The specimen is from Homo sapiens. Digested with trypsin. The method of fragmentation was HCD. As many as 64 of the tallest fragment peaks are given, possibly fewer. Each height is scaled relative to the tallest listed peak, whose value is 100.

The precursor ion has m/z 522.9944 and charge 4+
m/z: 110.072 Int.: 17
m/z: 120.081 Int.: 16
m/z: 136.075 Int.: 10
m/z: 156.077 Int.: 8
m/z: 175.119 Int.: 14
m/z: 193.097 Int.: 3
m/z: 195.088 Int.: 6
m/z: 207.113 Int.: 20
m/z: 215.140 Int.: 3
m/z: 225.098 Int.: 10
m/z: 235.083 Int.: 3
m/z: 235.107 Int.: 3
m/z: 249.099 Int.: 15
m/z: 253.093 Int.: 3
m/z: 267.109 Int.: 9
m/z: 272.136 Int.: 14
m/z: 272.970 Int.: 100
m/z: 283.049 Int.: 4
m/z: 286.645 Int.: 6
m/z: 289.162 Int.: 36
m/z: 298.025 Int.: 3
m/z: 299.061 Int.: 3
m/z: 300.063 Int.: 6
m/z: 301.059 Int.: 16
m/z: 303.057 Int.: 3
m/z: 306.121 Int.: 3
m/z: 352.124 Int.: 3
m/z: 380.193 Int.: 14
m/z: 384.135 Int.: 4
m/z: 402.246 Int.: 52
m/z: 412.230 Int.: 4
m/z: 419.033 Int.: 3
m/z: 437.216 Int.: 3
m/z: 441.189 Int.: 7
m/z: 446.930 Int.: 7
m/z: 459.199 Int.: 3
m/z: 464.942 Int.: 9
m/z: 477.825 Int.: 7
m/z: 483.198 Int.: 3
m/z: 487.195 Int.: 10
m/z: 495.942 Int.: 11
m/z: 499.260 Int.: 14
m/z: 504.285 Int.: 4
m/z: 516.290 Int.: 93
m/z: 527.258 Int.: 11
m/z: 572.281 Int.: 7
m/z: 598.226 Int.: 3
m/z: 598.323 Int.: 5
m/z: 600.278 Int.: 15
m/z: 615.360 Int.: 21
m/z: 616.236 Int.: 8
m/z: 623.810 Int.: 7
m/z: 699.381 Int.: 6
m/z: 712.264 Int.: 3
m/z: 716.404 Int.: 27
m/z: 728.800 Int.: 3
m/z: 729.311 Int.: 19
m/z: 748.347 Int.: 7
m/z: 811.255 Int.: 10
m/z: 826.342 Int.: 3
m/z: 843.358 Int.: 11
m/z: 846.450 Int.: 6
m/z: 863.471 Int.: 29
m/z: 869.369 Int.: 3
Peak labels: 175.119: y1, 289.162: y2, 402.246: y3, 516.290: y4, 615.360: y5, 716.404: y6, 863.471: y7, 623.810: y10²⁺, 380.193: b3, 437.216: b4, 600.278: b5, 729.311: b6, 843.358: b7, 272.136: y2-NH3, 499.260: y4-NH3, 598.323: y5-NH3, 699.381: y6-NH3, 846.450: y7-NH3, 826.342: b7-NH3, 728.800: b12-H2O²⁺, 215.140: a2, 572.281: a5, 195.088: HG internal, 225.098: N[+0.9840]H-CO internal, 249.099: EH-H2O internal, 253.093: N[+0.9840]H internal, 267.109: EH internal, 384.135: MN[+0.9840]H internal, 487.195: EHGY internal, 110.072: imm(H), 120.081: imm(F), 136.075: imm(Y)
Top hit: IEHGYENMN[+0.9840]HFTVNLNR
Posterior probability: 95%
PTMs: deamidation on N9
Precursor error: +0.1 ppm
Intensity explained: 64%
Source protein: Tripartite motif-containing protein 55 (TRIM55, Q9BYV6)
Residues whose order the peaks leave open: I1-H3, M8-H10